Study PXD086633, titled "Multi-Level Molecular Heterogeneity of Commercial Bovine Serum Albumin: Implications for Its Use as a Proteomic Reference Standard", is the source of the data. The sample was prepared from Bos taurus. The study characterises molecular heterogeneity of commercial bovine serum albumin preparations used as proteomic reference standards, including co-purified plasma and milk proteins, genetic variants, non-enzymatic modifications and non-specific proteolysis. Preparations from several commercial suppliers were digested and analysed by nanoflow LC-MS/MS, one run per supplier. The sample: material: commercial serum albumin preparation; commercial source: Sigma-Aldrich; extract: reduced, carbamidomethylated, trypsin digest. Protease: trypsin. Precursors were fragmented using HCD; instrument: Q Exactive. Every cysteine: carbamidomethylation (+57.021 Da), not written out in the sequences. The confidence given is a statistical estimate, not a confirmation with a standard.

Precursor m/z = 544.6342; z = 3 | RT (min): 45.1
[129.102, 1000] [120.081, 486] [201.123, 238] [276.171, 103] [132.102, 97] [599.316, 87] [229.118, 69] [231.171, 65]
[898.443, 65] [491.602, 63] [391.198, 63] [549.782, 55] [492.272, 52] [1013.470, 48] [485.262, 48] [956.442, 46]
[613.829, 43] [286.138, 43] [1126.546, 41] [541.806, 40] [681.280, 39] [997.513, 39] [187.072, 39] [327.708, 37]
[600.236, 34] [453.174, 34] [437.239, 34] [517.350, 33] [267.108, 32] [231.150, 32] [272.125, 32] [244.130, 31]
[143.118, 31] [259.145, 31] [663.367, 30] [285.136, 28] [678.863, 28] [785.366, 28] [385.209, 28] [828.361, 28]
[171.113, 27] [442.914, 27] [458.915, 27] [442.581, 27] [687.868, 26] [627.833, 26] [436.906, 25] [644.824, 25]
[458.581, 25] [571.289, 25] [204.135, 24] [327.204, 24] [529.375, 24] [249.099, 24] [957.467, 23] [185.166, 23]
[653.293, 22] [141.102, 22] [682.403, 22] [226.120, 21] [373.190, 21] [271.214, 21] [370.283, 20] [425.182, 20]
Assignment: unidentified
Observed mass: 1630.881 Da